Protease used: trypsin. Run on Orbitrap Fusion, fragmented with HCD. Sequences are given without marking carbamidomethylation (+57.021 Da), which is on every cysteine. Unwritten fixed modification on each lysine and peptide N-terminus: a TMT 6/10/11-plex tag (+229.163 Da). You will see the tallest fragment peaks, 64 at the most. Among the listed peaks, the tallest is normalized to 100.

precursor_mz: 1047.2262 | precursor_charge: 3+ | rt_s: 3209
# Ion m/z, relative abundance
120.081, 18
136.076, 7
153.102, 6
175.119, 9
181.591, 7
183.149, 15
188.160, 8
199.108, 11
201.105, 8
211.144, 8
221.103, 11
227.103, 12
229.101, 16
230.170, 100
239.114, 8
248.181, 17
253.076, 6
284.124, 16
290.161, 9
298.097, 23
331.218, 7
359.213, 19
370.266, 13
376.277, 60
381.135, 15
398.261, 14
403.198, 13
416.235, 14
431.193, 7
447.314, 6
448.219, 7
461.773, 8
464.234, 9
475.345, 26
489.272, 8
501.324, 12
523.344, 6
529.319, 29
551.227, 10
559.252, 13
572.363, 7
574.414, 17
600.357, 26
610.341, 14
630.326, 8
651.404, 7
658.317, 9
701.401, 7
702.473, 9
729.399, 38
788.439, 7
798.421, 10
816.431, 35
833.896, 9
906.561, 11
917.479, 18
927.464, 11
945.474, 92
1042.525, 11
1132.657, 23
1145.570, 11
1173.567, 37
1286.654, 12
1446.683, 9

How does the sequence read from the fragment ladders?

Precursor (3+) at m/z 1047.2262: neutral mass 3138.657 Da.

y ions: C-terminus first, starting mass water plus a proton (19.018):
y1 376.277: +357.259 = K(+229.16)
y2 475.345: +99.068 = V
y3 574.414: +99.069 = V
y4 702.473: +128.059 = Q
y6 906.561: +204.088 = a gap consistent with F + G
y8 1132.657: +226.096 = a gap consistent with E + P
End of the y ladder to MH+: 2007.01 = residues left unassigned

Reading the b ions from the N-terminus, with a proton (1.007) as the start:
b1 359.213: +358.206 = E with the terminal +229.16
b2 416.235: +57.022 = G
b3 529.319: +113.084 = L/I
b4 600.357: +71.038 = A
b5 729.399: +129.042 = E
b6 816.431: +87.032 = S
b7 945.474: +129.043 = E
b8 1042.525: +97.051 = P
b9 1173.567: +131.042 = M
b10 1286.654: +113.087 = L/I
b11 1446.683: +160.029 = C(+57.02)

Across the two ladders, b 1446.683 to the complement of y 1132.657: 561.33 = residues left unassigned

Partial sequence: EGLAESEPMLC<gap 561.33><gap 226.096><gap 204.088>QVVK. Mass does not tell L from I, so L stands for either.

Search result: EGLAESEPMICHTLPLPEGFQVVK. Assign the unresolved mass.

- HTLPL: calculated 561.327, observed 561.33
- PE: calculated 226.095, observed 226.096
- GF: calculated 204.090, observed 204.088
Calculated mass 3138.650 Da; observed 3138.657 Da.

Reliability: 99%
Marked peaks: immonium F = 120.081; int(LP-CO) = 183.149; int(EP-CO) = 199.108; int(PM-CO) = 201.105; int(LP) = 211.144; int(HT-H2O) = 221.103; int(EP) = 227.103; int(PM) = 229.101; tag ion = 230.170; int(HT) = 239.114; int(PEG) = 284.124; int(CH) = 298.097; a(1)+ = 331.218; b(1)+ = 359.213; y(1)+ = 376.277; b(2)+ = 416.235; int(PEGF) = 431.193; y(2)+ = 475.345; a(3)+ = 501.324; b(3)+ = 529.319; int(PEGFQ) = 559.252; a(4)+ = 572.363; y(3)+ = 574.414; b(4)+ = 600.357; int(PEGFQV) = 658.317; a(5)+ = 701.401; y(4)+ = 702.473; b(5)+ = 729.399; a(6)+ = 788.439; b(6)-H2O+ = 798.421; b(6)+ = 816.431; b(13)-H2O++ = 833.896; y(6)+ = 906.561; a(7)+ = 917.479; b(7)-H2O+ = 927.464; b(7)+ = 945.474; b(8)+ = 1042.525; y(8)+ = 1132.657; a(9)+ = 1145.570; b(9)+ = 1173.567; b(10)+ = 1286.654; b(11)+ = 1446.683